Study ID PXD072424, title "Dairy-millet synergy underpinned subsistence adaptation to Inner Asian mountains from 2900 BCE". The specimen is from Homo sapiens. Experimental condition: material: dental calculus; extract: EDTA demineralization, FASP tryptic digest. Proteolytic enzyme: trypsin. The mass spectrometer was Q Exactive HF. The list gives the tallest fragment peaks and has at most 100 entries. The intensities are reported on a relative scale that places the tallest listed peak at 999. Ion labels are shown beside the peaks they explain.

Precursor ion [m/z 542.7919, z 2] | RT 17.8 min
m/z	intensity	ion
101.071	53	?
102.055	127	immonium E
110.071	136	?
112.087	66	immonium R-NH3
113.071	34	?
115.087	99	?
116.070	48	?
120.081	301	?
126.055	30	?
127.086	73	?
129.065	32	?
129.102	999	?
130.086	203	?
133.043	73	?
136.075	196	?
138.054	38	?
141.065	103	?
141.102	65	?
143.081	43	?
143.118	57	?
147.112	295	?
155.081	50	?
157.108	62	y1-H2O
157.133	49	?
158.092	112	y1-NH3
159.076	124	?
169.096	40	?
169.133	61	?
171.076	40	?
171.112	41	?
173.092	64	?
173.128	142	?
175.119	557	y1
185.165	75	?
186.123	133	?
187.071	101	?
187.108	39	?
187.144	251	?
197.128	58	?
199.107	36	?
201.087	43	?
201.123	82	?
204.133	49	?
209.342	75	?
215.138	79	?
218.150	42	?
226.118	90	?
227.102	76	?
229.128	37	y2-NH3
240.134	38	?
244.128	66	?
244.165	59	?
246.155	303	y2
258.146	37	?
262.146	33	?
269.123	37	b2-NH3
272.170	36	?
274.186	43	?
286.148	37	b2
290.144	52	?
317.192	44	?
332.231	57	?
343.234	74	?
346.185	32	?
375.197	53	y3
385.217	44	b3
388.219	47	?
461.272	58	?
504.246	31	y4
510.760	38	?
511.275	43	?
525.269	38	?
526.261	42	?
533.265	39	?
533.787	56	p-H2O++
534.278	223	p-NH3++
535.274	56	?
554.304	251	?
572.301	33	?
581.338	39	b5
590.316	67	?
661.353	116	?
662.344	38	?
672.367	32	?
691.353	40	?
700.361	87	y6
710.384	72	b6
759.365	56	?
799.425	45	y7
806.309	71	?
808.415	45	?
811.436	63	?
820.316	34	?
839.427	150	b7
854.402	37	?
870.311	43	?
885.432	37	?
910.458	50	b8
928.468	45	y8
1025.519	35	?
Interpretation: RQ[Deamidated]VPVEEAR (0.99)
Elemental formula: C45H77N15O16
Protein match: Ras-related protein Ral-B (RALB, P11234)
Observed mass: 1083.569 Da
Order taken from the database: P4-V5